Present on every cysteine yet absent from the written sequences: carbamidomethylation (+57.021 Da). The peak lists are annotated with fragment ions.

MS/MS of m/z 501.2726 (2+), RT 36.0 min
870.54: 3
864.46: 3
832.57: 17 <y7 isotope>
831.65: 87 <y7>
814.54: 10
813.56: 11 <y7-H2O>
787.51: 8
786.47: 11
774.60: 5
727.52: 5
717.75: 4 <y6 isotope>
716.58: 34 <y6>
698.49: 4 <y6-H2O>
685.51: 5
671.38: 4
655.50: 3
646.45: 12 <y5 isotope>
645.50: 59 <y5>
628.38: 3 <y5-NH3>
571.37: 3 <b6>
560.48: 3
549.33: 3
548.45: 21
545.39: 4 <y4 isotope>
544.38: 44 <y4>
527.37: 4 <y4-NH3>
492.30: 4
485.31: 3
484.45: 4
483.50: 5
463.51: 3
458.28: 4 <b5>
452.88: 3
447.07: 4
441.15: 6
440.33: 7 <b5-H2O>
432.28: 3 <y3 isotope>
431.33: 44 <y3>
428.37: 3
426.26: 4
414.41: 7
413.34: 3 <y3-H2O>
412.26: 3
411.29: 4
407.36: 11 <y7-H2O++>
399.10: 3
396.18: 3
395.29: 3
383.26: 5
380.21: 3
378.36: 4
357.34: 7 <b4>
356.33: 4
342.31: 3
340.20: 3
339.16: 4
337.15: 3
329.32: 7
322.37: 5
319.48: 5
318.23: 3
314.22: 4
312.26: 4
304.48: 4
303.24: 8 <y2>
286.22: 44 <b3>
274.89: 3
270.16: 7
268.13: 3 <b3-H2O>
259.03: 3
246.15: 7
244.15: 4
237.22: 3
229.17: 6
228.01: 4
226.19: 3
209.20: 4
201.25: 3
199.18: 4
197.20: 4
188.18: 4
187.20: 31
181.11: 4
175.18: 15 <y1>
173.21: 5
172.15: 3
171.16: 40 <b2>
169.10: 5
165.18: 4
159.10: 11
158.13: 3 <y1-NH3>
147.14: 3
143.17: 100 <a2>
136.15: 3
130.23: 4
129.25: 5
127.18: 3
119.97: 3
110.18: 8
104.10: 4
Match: GLDATIQQR
Probability correct: 0.99
Molecular formula: C41H72N14O15
Calculated mass: 1000.5302 Da
Precursor mass error: +0.5 ppm
Explained intensity: 62%
Cleavages seen: 7 of 8
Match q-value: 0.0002
Protein: Isocitrate dehydrogenase [NADP] (DR_1540, Q9RU54)
Location: 390-398
Protein's organism: Deinococcus radiodurans

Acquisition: Digestion protease: trypsin. Fragmentation mode: HCD. Fragment tolerance: 0.5 m/z.